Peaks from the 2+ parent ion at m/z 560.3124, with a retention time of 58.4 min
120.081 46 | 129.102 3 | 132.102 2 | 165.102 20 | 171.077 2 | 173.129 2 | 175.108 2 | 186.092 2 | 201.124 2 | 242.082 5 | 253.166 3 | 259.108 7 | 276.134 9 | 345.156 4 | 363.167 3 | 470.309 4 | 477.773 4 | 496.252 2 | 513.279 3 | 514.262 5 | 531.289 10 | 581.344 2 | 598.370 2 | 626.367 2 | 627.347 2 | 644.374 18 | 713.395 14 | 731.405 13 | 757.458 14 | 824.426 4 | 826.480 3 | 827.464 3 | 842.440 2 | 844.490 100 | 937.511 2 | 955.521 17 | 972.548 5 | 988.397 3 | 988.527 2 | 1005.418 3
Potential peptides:
1. FQSILRQDL: confident, 99%
Monoisotopic mass: 1118.6084 Da | Explained intensity: 77% | Bonds covered: 6 of 8 | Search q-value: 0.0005 | Protein match: Nicastrin (NCSTN, Q92542) | Residues: 534-542 | Species: Homo sapiens
Peak identities: 120.081 imm F, 132.102 y1, 173.129 internal-SI-CO, 201.124 internal-SI, 259.108 b2-NH3, 276.134 b2, 345.156 b3-H2O, 363.167 b3, 470.309 internal-SILR, 477.773 y8-H2O(2+), 513.279 y4-H2O, 514.262 y4-NH3, 531.289 y4, 626.367 y5-H2O, 627.347 y5-NH3, 644.374 y5, 757.458 y6, 826.480 y7-H2O, 827.464 y7-NH3, 844.490 y7, 955.521 y8-NH3, 972.548 y8, 988.527 b8

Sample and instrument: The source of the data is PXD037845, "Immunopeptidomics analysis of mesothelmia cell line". The sample under study is from Homo sapiens. Cryomilled cells lysed in IGEPAL buffer; HLA-I complexes captured with W6/32 antibody, eluted with 10% acetic acid, RP-HPLC fractionated into 48 fractions concatenated to 10; nanoLC C18 Orbitrap Fusion DDA, HCD, no enzyme. The samples were not digested with a protease. Run on Orbitrap Fusion.